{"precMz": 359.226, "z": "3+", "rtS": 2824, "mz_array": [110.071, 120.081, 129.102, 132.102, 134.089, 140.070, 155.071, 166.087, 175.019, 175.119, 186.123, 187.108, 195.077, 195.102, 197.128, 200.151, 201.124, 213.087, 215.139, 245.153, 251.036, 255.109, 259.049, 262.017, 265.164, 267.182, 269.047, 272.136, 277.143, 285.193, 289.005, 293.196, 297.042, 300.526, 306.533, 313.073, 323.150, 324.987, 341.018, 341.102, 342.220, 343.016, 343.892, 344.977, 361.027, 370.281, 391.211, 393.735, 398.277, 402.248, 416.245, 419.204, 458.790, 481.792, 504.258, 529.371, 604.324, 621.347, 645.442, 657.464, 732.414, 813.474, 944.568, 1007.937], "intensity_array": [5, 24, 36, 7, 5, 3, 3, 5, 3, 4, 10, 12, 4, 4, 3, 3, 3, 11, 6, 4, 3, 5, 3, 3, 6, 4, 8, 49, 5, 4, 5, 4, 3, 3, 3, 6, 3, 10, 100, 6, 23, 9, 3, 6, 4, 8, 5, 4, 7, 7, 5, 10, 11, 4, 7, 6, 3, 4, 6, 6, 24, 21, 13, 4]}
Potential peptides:
  RDFKGKVLI (confidence 99%)
Molecular formula: C50H86N14O12 | Calculated mass: 1074.6550 Da | Matched intensity: 32% | Backbone bonds with an ion: 7 of 8 | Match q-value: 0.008 | Protein match: Activated RNA polymerase II transcriptional coactivator p15 (SUB1, P53999) | Precursor neutral mass: 1074.656 Da | Residues the ladder does not order: R1-D2
Fragment annotation: b2 272.136 | F immonium 120.081 | b6 732.414 | b7-18 813.474 | b8 944.568 | b3 419.204 | y1 132.102 | internal-GKVL 398.277 | y5 529.371 | y6 657.464 | b7^2 416.245 | b2-17 255.109 | a3 391.211 | internal-GKV 285.193 | b5 604.324

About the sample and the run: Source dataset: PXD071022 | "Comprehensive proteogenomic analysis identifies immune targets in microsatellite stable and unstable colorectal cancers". The sample originates from Homo sapiens. Recorded for this sample: material: primary tumor tissue (colon); clinical group: colorectal adenocarcinoma; extract: HLA class I peptides (W6/32 immunoprecipitation). No enzymatic digestion preceded the measurement of these peptides. The experiment used Orbitrap Ascend as its mass spectrometer.